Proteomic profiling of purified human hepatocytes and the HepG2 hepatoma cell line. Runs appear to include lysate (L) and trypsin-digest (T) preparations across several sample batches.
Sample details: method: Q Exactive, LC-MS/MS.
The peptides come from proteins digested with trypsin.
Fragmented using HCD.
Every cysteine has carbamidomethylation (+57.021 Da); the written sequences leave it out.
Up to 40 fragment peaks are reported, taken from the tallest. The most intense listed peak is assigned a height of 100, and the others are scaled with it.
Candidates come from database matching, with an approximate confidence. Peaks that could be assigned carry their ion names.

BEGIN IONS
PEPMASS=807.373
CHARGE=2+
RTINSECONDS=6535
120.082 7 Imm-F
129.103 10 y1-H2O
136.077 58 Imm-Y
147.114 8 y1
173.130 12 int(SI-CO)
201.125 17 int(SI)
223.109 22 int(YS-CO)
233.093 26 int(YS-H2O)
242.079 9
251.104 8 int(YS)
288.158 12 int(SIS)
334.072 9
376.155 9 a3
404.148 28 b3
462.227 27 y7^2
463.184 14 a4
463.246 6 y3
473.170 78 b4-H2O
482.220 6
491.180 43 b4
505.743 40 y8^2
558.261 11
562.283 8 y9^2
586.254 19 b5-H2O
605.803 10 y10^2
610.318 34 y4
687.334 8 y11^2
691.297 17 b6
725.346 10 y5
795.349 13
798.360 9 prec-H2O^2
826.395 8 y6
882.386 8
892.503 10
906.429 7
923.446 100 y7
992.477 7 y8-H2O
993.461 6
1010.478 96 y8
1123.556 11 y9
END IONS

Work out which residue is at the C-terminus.
Lysine (K).

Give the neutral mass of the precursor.
Subtract 1.00728 from the m/z and multiply the result by 2: 1612.731 Da.

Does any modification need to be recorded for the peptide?
Yes. To report: cyclisation to pyroglutamate on the N-terminus.

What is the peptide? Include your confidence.
(-17.03)-QEYSISPTDFCRK (confident)

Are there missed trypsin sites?
Uncut after R12; total 1.

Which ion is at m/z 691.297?
That peak, m/z 691.297, is b6: the first 6 residues (QEYSIS), charge 1+.

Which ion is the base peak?
You are looking at y7 at m/z 923.446, which corresponds to the last 7 residues (PTDFCRK), charge 1+.